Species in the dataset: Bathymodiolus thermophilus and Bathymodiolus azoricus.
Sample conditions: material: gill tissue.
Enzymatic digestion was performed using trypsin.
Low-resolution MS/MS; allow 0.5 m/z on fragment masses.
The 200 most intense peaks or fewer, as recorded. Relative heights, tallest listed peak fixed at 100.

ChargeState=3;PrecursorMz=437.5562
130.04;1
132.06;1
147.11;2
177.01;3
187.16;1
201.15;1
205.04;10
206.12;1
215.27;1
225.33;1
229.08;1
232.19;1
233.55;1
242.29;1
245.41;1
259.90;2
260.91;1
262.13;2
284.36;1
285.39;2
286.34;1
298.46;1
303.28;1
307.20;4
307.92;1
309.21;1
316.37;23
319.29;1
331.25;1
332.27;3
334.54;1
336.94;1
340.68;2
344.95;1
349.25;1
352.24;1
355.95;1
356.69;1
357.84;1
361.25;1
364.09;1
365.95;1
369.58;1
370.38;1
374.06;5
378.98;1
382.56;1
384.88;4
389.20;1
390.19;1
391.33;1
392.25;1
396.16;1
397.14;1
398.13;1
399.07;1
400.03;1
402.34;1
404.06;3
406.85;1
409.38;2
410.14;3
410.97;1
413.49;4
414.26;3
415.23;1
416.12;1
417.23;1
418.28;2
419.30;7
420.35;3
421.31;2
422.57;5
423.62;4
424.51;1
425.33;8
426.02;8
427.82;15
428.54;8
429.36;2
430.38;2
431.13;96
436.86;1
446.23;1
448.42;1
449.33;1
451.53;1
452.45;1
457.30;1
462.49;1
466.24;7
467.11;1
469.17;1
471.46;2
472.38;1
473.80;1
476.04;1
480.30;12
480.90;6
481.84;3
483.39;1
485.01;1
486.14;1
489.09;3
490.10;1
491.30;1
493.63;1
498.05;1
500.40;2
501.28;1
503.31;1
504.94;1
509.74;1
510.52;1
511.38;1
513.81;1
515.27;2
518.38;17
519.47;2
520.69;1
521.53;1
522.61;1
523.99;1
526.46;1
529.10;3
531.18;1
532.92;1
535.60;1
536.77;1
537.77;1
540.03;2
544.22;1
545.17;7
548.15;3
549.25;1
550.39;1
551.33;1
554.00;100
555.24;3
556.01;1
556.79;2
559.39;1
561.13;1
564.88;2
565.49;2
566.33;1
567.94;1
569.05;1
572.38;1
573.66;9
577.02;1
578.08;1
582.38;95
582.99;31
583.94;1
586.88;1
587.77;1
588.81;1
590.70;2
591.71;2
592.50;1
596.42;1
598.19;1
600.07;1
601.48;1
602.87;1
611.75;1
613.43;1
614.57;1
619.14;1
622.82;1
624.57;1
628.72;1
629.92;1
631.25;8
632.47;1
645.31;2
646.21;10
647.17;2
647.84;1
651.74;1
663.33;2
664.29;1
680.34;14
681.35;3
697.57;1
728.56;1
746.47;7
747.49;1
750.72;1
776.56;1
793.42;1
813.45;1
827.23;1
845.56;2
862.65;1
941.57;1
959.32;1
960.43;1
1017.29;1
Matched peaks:
205.04 b2
316.37 y5 2+
431.13 y3
466.24 b4
467.11 b4 M+1
480.30 y8 2+
518.38 y4
519.47 y4 M+1
554.00 y9 2+
582.38 y10 2+
582.99 b10 2+
631.25 y5
663.33 b6-NH3
664.29 b6-NH3 M+1
680.34 b6
681.35 b6 M+1
746.47 y6
747.49 y6 M+1
845.56 y7
Proposed peptide: FGFNVDLSFHK
Match probability: 0.99
Modified residues: none | Formula: C63H87N15O16 | Calculated mass: 1309.6455 Da | Precursor error: +1.0 ppm | Share of listed intensity explained: 61% | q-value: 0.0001 | Observed mass: 1309.647 Da